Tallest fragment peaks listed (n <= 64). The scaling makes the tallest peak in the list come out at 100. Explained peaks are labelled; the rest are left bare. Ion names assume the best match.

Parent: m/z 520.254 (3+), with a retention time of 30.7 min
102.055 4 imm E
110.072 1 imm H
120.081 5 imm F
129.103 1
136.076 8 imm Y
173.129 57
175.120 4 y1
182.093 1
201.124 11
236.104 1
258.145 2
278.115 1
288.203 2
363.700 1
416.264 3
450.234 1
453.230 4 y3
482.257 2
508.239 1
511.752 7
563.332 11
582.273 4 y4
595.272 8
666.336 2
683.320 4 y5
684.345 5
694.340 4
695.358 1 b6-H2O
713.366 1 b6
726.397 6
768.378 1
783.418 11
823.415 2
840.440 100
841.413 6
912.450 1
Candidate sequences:
1) LVHEFSYTEMFR (0.90)
Mods: none; Formula: C72H103N17O20S; Calculated mass: 1557.7286 Da; Backbone bonds with an ion: 5 of 11; Measured neutral mass: 1557.740 Da
Probable co-eluting peptide: SLGGYFQLR, 2+, precursor 520.78. Ions: b2 201.124, b3 258.145, y2 288.203, y3 416.264, y4 563.332, y5 726.397, y6 783.418, y7 840.440

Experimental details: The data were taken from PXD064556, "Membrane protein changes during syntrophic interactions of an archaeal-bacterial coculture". Organisms in this study: Nitratidesulfovibrio vulgaris str. Hildenborough and Methanococcus maripaludis S2. The sample: material: whole cells; medium: CCMA medium, anaerobic, 37 °C; time: stationary phase. Enzyme: trypsin. The fragmentation method was HCD, and the measurements were made on Orbitrap Exploris 480.